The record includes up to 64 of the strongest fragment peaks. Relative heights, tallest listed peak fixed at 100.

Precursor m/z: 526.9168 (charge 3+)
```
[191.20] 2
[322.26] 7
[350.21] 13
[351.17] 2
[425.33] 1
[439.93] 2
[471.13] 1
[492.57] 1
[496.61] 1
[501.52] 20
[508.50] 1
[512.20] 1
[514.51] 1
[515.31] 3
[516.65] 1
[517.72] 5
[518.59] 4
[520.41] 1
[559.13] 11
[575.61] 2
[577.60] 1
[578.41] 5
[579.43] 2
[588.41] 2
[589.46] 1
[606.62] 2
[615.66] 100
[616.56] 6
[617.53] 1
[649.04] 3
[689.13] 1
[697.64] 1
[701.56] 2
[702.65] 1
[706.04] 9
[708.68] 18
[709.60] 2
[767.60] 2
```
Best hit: YWLDYHLYSYR
Reliability: 0.99
Modified residues: none; Elemental formula: C78H99N17O19; Calculated mass: 1577.7303 Da; Mass error: -1.1 ppm; Share of listed intensity explained: 77%; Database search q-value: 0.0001; Observed mass: 1577.729 Da; Residues whose order the peaks leave open: Y5-H6, Y8-R11
Identified fragments: 322.26 (a2); 350.21 (b2); 351.17 (b2 isotope); 501.52 (y7++); 559.13 (y8++); 578.41 (b4); 579.43 (b4 isotope); 588.41 (y4); 615.66 (y9++); 701.56 (y5); 702.65 (y5 isotope); 708.68 (y10++)

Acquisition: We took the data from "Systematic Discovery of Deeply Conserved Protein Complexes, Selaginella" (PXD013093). The analysed material came from Selaginella moellendorffii. The sample: run type: fraction series; material: green tissue; extract: native protein extract, size exclusion chromatography; fraction: SEC fraction 26. Digested with trypsin. The experiment used Orbitrap Fusion Lumos as its mass spectrometer. Fragment m/z values are accurate only to about 0.5.